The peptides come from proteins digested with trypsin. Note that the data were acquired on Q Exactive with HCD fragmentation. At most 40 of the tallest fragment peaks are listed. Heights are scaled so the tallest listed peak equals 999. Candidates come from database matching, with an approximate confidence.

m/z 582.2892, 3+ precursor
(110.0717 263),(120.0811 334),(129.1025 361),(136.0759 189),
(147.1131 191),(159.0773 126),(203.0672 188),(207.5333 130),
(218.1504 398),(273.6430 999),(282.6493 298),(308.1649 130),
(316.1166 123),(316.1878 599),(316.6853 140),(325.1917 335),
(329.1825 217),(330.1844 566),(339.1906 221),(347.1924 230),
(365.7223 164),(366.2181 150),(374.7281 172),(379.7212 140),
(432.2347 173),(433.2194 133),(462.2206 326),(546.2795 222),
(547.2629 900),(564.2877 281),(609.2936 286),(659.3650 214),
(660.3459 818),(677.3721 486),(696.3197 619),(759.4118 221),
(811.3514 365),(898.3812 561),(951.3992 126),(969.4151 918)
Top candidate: QALHNLVASDSFDEAK
Probability correct: 99%
Alternatives: none close
Modifications: none; Elemental formula: C75H117N21O27; Calculated monoisotopic mass: 1743.8428 Da; Backbone bonds with an ion: 11 of 15; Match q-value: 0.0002
Peak assignments:
(110.0717 263) = H immonium,(120.0811 334) = F immonium,(129.1025 361) = y1-H2O,(136.0759 189) = ?,
(147.1131 191) = y1,(159.0773 126) = internal-AS,(203.0672 188) = internal-SD,(207.5333 130) = ?,
(218.1504 398) = y2,(273.6430 999) = b5-H2O++,(282.6493 298) = b5++,(308.1649 130) = ?,
(316.1166 123) = internal-DEA,(316.1878 599) = ?,(316.6853 140) = ?,(325.1917 335) = ?,
(329.1825 217) = y3-H2O,(330.1844 566) = b6-H2O++,(339.1906 221) = b6++,(347.1924 230) = y3,
(365.7223 164) = ?,(366.2181 150) = ?,(374.7281 172) = ?,(379.7212 140) = b7-H2O++,
(432.2347 173) = b4-H2O,(433.2194 133) = b4-NH3,(462.2206 326) = y4,(546.2795 222) = b5-H2O,
(547.2629 900) = b5-NH3,(564.2877 281) = b5,(609.2936 286) = y5,(659.3650 214) = b6-H2O,
(660.3459 818) = b6-NH3,(677.3721 486) = b6,(696.3197 619) = y6,(759.4118 221) = b7-NH3,
(811.3514 365) = y7,(898.3812 561) = y8,(951.3992 126) = y9-H2O,(969.4151 918) = y9